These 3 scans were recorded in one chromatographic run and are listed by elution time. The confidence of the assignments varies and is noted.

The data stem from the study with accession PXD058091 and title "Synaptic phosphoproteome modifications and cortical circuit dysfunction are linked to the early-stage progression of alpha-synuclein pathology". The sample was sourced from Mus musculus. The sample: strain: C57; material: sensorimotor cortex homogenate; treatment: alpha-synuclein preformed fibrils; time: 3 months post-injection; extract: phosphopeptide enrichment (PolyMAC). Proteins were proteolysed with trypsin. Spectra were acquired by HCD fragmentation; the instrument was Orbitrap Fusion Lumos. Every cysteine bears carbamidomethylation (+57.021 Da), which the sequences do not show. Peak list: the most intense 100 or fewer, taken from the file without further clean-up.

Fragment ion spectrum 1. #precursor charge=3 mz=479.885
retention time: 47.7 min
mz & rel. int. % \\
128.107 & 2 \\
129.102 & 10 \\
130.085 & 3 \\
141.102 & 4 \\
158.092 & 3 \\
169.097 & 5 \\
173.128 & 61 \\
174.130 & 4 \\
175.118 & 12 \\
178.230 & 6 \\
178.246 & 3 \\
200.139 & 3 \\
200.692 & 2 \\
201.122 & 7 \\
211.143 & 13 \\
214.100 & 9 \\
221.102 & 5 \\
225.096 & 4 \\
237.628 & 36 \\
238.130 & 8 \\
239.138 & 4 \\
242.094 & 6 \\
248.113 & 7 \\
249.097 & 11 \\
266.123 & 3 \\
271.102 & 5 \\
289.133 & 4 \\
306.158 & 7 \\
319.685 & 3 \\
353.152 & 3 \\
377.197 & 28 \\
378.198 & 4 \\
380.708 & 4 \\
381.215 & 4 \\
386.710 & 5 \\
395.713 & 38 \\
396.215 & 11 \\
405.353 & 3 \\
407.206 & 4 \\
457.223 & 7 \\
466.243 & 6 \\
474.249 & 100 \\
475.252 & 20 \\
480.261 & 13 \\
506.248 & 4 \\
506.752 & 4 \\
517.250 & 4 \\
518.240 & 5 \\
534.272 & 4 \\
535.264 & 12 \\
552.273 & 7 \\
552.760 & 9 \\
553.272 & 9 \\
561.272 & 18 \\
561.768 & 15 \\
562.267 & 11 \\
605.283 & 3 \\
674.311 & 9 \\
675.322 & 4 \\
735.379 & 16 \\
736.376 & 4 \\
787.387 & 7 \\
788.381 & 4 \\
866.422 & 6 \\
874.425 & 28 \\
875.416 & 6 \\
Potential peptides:
1. SIQHSIS[+79.9663]MPAMR (very strong)
PTMs: phosphorylation on S7
Bond coverage: 8 of 11
Peak assignments: y4 at 474.249; a2 at 173.128; y4^2 at 237.628; y3 at 377.197; y8-H3PO4 at 874.425; y4+i at 475.252; b7-H3PO4 at 735.379; y1 at 175.118; b5-H2O at 535.264; y6-H3PO4 at 674.311; b5 at 553.272; int QH-CO at 238.130; b2 at 201.122; y2 at 306.158; y7-H3PO4 at 787.387; y4-NH3 at 457.223; b8-H3PO4 at 866.422; b4 at 466.243; int PA at 169.097; b7-H3PO4+i at 736.376; y9-H3PO4^2+i at 506.752; int PA-CO at 141.102; y9-H3PO4^2 at 506.248; int HS at 225.096; y2-NH3 at 289.133; a2+i at 174.130; y3+i at 378.198; int QH at 266.123; y5 at 605.283; y1-NH3 at 158.092

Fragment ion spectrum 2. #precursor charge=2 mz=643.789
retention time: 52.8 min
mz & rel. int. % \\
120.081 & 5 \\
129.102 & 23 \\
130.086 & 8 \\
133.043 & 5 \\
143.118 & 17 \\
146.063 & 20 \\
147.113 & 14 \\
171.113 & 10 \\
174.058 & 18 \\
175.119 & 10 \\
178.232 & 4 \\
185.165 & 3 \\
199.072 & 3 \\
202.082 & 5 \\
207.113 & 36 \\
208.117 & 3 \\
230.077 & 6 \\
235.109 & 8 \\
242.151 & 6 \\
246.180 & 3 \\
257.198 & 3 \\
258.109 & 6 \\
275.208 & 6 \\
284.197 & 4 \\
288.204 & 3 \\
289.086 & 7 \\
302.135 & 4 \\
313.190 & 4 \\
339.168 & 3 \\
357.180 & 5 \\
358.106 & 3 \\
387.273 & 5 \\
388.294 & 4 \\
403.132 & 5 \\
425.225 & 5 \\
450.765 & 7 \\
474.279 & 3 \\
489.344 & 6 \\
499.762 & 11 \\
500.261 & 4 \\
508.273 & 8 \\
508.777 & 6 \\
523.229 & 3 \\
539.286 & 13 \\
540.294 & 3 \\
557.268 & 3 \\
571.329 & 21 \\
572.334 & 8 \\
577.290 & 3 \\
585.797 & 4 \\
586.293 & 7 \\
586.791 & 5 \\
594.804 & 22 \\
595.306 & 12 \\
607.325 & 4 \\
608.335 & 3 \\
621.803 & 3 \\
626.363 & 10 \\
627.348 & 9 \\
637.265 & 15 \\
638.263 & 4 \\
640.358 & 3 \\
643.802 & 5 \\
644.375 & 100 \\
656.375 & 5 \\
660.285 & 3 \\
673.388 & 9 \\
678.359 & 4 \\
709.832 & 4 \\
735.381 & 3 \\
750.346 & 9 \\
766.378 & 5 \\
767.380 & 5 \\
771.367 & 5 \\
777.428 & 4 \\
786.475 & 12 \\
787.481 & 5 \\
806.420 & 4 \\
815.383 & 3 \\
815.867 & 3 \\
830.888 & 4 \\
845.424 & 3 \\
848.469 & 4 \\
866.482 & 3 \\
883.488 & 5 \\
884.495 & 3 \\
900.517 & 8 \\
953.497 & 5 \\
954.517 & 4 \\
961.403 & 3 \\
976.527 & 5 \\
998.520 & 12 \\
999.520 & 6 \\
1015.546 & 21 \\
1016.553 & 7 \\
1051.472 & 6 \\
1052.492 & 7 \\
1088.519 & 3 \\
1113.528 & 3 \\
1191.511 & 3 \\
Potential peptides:
1. [+42.0106]-MDNLS[+79.9663]DTLKK (very strong)
PTMs: acetylation on the N-terminus and phosphorylation on S5
Bond coverage: 8 of 9
Peak assignments: y1-H2O at 129.102; p-H3PO4^2 at 594.804; y9-H3PO4 at 1015.546; a1 at 146.063; b1 at 174.058; y1 at 147.113; y7-H3PO4 at 786.475; p-H3PO4^2+i at 595.306; y8^2 at 499.762; y6-H3PO4 at 673.388; y9-H3PO4^2 at 508.273; y8-H3PO4 at 900.517; y1-NH3 at 130.086; b2 at 289.086; y9-H3PO4+i at 1016.553; y8-H3PO4^2 at 450.765; y2 at 275.208; y9-H3PO4^2+i at 508.777; y4 at 489.344; y7-H3PO4+i at 787.481; y6 at 771.367; b3 at 403.132; y8^2+i at 500.261; y3 at 388.294; y9^2 at 557.268; y9 at 1113.528; y2-H2O at 257.198

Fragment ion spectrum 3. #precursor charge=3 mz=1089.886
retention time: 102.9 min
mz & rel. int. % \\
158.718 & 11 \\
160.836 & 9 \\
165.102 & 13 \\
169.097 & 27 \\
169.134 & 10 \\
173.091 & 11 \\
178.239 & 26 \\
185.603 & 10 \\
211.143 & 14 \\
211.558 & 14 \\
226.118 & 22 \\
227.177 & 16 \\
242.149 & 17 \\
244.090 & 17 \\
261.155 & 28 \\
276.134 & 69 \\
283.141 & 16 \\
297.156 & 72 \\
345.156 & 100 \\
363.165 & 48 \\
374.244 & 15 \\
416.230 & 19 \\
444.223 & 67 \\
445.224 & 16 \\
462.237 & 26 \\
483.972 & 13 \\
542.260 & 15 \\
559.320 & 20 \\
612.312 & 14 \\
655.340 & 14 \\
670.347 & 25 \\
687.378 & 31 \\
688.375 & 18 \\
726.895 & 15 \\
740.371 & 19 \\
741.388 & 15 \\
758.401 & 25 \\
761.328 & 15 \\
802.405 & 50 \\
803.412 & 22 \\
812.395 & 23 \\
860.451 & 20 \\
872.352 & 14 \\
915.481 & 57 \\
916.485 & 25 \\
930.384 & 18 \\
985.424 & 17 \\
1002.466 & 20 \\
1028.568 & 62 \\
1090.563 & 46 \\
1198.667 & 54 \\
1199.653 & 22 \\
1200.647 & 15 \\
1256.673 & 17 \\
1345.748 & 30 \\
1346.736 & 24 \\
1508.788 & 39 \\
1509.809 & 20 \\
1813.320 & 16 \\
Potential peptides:
1. FQSVPAQPGQTS[+79.9663]PLLQYFGILLDQGQLNK (moderate)
2. FQSVPAQPGQT[+79.9663]SPLLQYFGILLDQGQLNK (very weak)
Peak assignments, taking the likeliest candidate: b3-H2O at 345.156; int PAQ at 297.156; b2 at 276.134; b4-H2O at 444.223; y9 at 1028.568; y8 at 915.481; y11 at 1198.667; y7 at 802.405; b3 at 363.165; y6 at 687.378; y12 at 1345.748; y2 at 261.155; int PA at 169.097; b4 at 462.237; y8+i at 916.485; y6-NH3 at 670.347; int QP at 226.118; y7+i at 803.412; y5 at 559.320; b7-H2O at 740.371; y6+i at 688.375; int LQ at 242.149; int DQ at 244.090; b4-H2O+i at 445.224; int QPG at 283.141; int LL at 227.177; y3 at 374.244; b5-NH3 at 542.260; b6-H2O at 612.312; int PL at 211.143